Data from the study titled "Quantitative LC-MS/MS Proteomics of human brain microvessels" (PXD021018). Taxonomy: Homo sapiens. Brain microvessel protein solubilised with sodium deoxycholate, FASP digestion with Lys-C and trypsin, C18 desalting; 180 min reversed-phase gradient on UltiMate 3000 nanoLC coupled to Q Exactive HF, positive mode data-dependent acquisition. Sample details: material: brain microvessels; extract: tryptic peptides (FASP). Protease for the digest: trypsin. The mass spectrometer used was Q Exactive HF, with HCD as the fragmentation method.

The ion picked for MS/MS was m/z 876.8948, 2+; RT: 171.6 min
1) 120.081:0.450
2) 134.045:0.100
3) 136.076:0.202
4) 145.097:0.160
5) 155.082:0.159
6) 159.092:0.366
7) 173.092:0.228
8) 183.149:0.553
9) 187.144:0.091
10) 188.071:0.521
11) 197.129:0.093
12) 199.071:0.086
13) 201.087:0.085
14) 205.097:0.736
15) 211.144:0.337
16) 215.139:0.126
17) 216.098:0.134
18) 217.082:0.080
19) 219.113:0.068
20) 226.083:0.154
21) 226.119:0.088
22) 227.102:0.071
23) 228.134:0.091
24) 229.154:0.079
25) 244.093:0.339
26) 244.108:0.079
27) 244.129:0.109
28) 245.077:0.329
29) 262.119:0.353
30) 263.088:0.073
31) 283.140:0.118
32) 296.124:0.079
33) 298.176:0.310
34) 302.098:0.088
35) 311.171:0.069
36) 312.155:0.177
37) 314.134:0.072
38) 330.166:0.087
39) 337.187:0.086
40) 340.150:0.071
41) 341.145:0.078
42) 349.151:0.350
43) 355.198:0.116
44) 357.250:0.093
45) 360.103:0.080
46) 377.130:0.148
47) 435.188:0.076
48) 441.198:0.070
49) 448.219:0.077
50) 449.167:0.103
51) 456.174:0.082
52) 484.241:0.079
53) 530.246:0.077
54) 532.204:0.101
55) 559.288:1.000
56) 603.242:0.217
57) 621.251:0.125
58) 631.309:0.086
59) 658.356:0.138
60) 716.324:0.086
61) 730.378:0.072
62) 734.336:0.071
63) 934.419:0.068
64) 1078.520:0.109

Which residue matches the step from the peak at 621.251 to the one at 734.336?
The gap comes to 113.085. The residue that fits is leucine or isoleucine (L/I), residue mass 113.084.

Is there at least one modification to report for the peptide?
No, none.

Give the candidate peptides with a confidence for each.
TAFDDAIAELDTLNED [confident]

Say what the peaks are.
{"120.081": "immonium F", "245.077": "y2-H2O", "173.092": "b2", "603.242": "b6-H2O", "312.155": "int. LDT-H2O", "145.097": "a2", "155.082": "b2-H2O", "377.130": "y3", "621.251": "b6", "449.167": "int. AFDD", "532.204": "b5-H2O", "134.045": "y1", "302.098": "int. DDA", "330.166": "int. LDT", "716.324": "b7-H2O", "360.103": "y3-NH3", "435.188": "b4", "263.088": "y2", "734.336": "b7", "934.419": "b9"}

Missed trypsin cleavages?
None were missed.

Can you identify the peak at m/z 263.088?
The ion y2 gives the peak at m/z 263.088; it corresponds to the last 2 residues (ED), charge 1+.

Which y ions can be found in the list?
y1, y2 and y3.

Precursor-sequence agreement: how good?
Error in ppm: +0.7 (calculated m/z 876.8942).